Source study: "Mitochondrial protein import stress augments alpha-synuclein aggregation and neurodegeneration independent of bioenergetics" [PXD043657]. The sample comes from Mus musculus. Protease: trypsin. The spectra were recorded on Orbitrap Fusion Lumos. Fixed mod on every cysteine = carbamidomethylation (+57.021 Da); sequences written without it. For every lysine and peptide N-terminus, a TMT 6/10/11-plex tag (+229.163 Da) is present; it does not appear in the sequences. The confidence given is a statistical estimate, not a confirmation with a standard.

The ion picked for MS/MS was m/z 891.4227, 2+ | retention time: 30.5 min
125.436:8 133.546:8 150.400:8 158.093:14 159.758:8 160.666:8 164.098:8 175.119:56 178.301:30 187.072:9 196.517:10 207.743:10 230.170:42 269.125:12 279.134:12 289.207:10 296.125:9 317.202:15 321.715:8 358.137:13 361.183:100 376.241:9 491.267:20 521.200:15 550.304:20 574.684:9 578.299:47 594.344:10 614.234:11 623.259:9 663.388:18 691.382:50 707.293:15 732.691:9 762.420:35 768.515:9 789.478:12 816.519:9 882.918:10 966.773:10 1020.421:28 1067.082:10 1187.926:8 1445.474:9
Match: SSSSLAPSEGSSDGER
Probability correct: 99%
Alternative assignments: nothing close
Formula: C67[13C]4H117N20[15N]O32; Mass error: +1.7 ppm; Share of listed intensity explained: 62%; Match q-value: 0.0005; Source protein: Protein unc-13 homolog C (Unc13c, Q8K0T7); Species: Mus musculus; Order not fixed by the main ion series: P7-E9, G10-D13, G14-E15
Peak annotations: 175.119 -> y1 +R, 361.183 -> y3 +GE, 707.293 -> y7, 1020.421 -> y10 +PSE, 317.202 -> b1 +S, 491.267 -> b3 +SS, 578.299 -> b4 +S, 691.382 -> b5 +L, 762.420 -> b6 +A, 158.093 -> y1-NH3, 289.207 -> a1, 376.241 -> a2, 550.304 -> a4, 663.388 -> a5, 187.072 -> internal-EG, 230.170 -> cleaved tag